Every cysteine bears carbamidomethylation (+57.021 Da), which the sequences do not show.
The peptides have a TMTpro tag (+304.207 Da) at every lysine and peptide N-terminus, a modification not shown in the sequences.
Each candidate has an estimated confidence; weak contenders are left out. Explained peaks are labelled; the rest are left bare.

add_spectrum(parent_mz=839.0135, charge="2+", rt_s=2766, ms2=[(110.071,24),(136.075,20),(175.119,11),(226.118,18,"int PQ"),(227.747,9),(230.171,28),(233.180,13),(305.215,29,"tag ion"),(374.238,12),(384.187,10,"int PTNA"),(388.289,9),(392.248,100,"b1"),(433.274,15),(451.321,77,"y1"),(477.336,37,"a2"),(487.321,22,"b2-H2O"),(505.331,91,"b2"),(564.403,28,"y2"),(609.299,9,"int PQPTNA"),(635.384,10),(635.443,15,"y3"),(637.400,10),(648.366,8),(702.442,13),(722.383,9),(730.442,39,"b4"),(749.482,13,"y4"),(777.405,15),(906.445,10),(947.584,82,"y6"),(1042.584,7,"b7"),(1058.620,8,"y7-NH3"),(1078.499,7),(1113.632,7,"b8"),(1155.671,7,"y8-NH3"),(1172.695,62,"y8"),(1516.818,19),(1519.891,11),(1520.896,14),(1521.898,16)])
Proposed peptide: SIPQPTNALK
Match confidence: 0.99
Elemental formula: C63[13C]14H131N15[15N]4O21 | Mass error: +0.4 ppm | Explained intensity: 70% | Bond coverage: 7 of 9

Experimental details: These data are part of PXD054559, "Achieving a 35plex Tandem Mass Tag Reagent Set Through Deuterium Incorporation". Sample origin: Homo sapiens. Experimental condition: material: cells. Protease for the digest: trypsin. Frag. method: HCD.